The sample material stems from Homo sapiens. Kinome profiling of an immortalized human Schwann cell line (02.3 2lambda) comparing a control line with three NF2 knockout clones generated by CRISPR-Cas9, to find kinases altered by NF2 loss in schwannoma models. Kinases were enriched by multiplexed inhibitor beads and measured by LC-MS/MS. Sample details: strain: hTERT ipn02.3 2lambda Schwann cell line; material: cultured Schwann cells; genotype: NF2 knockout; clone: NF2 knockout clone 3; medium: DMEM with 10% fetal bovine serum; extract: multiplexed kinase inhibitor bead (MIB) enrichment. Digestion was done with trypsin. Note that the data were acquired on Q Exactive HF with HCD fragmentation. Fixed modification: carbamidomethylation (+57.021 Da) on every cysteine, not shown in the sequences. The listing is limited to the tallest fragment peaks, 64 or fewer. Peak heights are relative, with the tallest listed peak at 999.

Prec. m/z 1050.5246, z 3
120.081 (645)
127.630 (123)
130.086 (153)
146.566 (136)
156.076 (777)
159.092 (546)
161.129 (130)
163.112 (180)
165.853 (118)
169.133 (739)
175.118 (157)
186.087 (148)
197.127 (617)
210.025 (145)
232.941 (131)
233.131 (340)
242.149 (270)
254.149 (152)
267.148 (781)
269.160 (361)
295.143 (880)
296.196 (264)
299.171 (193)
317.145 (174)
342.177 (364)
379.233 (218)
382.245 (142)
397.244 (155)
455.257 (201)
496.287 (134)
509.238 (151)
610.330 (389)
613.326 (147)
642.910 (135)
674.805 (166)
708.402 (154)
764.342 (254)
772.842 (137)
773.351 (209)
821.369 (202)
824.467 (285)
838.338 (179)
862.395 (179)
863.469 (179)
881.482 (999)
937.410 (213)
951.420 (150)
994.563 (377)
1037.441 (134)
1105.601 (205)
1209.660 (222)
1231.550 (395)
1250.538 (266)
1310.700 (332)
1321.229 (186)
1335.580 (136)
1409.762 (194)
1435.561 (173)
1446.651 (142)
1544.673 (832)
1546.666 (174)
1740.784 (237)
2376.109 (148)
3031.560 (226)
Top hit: FFVDGQWVHDPSEPVVTSQLGTINNLIH
P(correct): 99%
Mods: none
Calculated mass: 3148.5618 Da
Share of listed intensity explained: 71%
Source protein: 5'-AMP-activated protein kinase subunit beta-2 (PRKAB2, O43741)
Protein positions: 127-154
Precursor neutral mass: 3148.552 Da
Termini: one end was not made by the enzyme
Ion assignments:
120.081 (645) imm. F
127.630 (123) ?
130.086 (153) ?
146.566 (136) ?
156.076 (777) y1+
159.092 (546) imm. W
161.129 (130) ?
163.112 (180) ?
165.853 (118) ?
169.133 (739) internal-PV-CO
175.118 (157) ?
186.087 (148) internal-GQ
197.127 (617) internal-PV
210.025 (145) ?
232.941 (131) ?
233.131 (340) ?
242.149 (270) internal-QL
254.149 (152) ?
267.148 (781) a2+
269.160 (361) y2+
295.143 (880) b2+
296.196 (264) internal-PVV
299.171 (193) internal-QLG
317.145 (174) internal-TSQ
342.177 (364) internal-INN
379.233 (218) ?
382.245 (142) y3+
397.244 (155) internal-PVVT
455.257 (201) internal-INNL
496.287 (134) y4+
509.238 (151) b4+
610.330 (389) y5+
613.326 (147) ?
642.910 (135) ?
674.805 (166) ?
708.402 (154) ?
764.342 (254) ?
772.842 (137) b13++
773.351 (209) ?
821.369 (202) b14++
824.467 (285) y7+
838.338 (179) ?
862.395 (179) b7-H2O+
863.469 (179) y8-H2O+
881.482 (999) y8+
937.410 (213) ?
951.420 (150) ?
994.563 (377) y9+
1037.441 (134) ?
1105.601 (205) y10-NH3+
1209.660 (222) y11+
1231.550 (395) b10+
1250.538 (266) ?
1310.700 (332) y12+
1321.229 (186) ?
1335.580 (136) ?
1409.762 (194) y13+
1435.561 (173) ?
1446.651 (142) ?
1544.673 (832) b13+
1546.666 (174) ?
1740.784 (237) b15+
2376.109 (148) ?
3031.560 (226) ?